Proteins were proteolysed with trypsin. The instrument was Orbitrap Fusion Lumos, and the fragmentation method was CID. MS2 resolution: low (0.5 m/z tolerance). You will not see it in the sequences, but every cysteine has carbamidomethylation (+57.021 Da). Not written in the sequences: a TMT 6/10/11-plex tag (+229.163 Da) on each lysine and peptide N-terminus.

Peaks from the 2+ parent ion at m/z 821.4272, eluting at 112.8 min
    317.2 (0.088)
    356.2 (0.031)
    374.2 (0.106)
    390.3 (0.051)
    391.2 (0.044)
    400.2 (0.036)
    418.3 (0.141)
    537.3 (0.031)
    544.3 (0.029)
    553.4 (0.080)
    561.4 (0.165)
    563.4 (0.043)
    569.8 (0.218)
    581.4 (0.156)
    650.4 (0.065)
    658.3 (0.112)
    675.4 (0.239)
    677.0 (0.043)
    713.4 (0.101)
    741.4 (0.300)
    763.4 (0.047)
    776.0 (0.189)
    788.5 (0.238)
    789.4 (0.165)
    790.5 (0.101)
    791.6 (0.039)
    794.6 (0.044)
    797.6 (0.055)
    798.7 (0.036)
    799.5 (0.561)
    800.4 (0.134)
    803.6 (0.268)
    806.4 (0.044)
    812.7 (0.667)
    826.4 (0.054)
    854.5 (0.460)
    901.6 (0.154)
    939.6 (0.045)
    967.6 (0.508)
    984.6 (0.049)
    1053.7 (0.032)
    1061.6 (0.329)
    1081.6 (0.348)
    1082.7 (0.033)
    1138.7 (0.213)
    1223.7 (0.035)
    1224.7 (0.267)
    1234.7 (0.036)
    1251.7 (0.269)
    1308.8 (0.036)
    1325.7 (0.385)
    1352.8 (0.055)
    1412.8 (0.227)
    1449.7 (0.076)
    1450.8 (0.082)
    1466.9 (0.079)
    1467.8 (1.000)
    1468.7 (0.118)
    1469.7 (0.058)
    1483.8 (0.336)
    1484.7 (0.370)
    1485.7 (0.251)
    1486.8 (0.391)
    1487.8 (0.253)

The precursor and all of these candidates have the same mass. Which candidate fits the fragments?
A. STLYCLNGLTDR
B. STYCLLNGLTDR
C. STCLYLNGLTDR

STYCLLNGLTDR (B).

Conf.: 99%
Peak assignments:
1467.8,b11
812.7,p-H2O²⁺
967.6,b6
854.5,b5
1325.7,y11
1081.6,b7
1061.6,y9
741.4,b4
1251.7,b9
1224.7,y10
675.4,y6
788.5,y7
1138.7,b8
561.4,y5
581.4,b3
901.6,y8
418.3,b2
1468.7,b11 iso1
658.3,y6-NH3
374.2,y3-NH3
713.4,a4
317.2,b1
1450.8,b11-NH3
553.4,a3
1449.7,b11-H2O
1352.8,b10
826.4,a5
390.3,a2
939.6,a6
563.4,b3-H2O
400.2,b2-H2O
1308.8,y11-NH3
1234.7,b9-NH3
1223.7,a9
1082.7,b7 iso1
1053.7,a7
544.3,y5-NH3